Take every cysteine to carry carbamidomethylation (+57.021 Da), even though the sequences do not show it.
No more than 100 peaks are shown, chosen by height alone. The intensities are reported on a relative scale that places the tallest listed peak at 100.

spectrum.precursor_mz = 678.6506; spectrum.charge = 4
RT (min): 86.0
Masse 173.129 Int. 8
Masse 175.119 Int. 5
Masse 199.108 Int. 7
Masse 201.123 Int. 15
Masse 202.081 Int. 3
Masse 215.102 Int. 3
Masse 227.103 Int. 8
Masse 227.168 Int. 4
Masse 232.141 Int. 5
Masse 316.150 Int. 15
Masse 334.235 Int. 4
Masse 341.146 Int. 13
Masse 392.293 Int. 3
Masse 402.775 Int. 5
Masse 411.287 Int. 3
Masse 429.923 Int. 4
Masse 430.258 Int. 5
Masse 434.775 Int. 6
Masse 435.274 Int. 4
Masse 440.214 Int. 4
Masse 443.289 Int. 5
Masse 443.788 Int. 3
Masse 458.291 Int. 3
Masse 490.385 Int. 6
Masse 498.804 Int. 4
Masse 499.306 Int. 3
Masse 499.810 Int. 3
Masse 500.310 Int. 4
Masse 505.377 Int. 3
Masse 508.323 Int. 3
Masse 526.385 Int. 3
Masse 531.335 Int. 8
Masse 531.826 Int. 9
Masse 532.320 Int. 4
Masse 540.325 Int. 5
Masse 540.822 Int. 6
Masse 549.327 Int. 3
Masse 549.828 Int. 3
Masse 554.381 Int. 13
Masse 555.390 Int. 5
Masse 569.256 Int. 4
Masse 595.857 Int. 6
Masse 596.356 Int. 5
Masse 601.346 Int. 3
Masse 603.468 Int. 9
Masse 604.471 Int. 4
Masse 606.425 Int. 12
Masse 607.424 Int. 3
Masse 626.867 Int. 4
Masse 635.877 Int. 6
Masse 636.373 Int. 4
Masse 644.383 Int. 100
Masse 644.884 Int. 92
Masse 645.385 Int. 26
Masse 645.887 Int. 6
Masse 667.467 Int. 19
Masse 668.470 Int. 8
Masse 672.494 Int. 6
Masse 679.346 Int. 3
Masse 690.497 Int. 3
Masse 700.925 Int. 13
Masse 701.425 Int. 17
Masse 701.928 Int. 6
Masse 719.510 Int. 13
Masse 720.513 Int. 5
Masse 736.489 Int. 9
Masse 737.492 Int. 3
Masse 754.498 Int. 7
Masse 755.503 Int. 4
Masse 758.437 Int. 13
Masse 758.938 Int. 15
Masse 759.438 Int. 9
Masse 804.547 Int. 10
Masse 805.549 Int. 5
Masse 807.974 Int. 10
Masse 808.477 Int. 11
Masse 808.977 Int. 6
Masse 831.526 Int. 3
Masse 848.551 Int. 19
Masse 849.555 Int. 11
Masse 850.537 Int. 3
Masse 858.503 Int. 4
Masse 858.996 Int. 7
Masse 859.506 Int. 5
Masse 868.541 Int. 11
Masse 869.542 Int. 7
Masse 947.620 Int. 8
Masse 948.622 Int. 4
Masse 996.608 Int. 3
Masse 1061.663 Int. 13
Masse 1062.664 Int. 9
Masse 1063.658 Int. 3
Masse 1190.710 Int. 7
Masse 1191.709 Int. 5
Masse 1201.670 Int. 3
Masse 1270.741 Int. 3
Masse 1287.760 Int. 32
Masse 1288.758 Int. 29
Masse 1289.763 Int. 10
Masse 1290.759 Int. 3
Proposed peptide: [Dimethyl:2H(4)]-M[Oxidation]K[Dimethyl:2H(4)]TILSNQTVDIPENVEITLK[Dimethyl:2H(4)]GR
Conf.: 0.90
Next best: none close
Precursor error: +1.5 ppm; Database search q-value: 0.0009
Interpreted peaks: 173.129 [internal LS-28], 175.119 [y1], 199.108 [internal PE-28], 201.123 [internal LS], 202.081 [internal SN], 215.102 [internal VD], 227.103 [internal PE], 232.141 [y2], 316.150 [internal TVD], 334.235 [b5^2+], 341.146 [internal PEN], 392.293 [y3], 429.923 [y11^3+], 430.258 [y11^3+ isotope], 434.775 [b7^2+], 435.274 [b7^2+ isotope], 440.214 [internal PENV], 490.385 [b4-64], 498.804 [b8^2+], 499.306 [b8^2+ isotope], 499.810 [b8^2+ 2nd isotope], 500.310 [b8^2+ 3rd isotope], 505.377 [y4], 526.385 [a4], 531.335 [y9^2+], 540.325 [b9-18^2+], 540.822 [b9-18^2+ isotope], 549.327 [b9^2+], 549.828 [b9^2+ isotope], 554.381 [b4], 555.390 [b4 isotope], 569.256 [internal PENVE], 595.857 [y10^2+], 596.356 [y10^2+ isotope], 603.468 [b5-64], 604.471 [b5-64 isotope], 606.425 [y5], 607.424 [y5 isotope], 644.383 [y11^2+], 644.884 [y11^2+ isotope], 645.385 [y11^2+ 2nd isotope], 645.887 [y11^2+ 3rd isotope], 667.467 [b5], 668.470 [b5 isotope], 690.497 [b6-64], 700.925 [y12^2+], 701.425 [y12^2+ isotope], 701.928 [y12^2+ 2nd isotope], 719.510 [y6], 720.513 [y6 isotope], 736.489 [b6-18], 737.492 [b6-18 isotope], 754.498 [b6], 755.503 [b6 isotope], 758.437 [y13^2+], 758.938 [y13^2+ isotope], 759.438 [y13^2+ 2nd isotope], 804.547 [b7-64], 805.549 [b7-64 isotope], 807.974 [y14^2+], 808.477 [y14^2+ isotope], 808.977 [y14^2+ 2nd isotope], 831.526 [y7-17], 848.551 [y7], 849.555 [y7 isotope], 850.537 [b7-18], 858.503 [y15^2+], 868.541 [b7], 869.542 [b7 isotope], 947.620 [y8], 948.622 [y8 isotope], 996.608 [b8], 1061.663 [y9], 1062.664 [y9 isotope], 1063.658 [y9 2nd isotope], 1190.710 [y10], 1191.709 [y10 isotope], 1270.741 [y11-17], 1287.760 [y11], 1288.758 [y11 isotope], 1289.763 [y11 2nd isotope], 1290.759 [y11 3rd isotope]

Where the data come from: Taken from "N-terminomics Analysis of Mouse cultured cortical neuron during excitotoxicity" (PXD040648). Derived from Mus musculus. Recorded for this sample: strain: C57BL/6; material: primary cortical neurons (embryonic, 7 days in vitro); medium: neurobasal medium with B27; extract: N-terminal peptide enrichment (TAILS); fraction: fraction 2. Protease for the digest: trypsin. Which instrument and fragmentation? LTQ Orbitrap and HCD.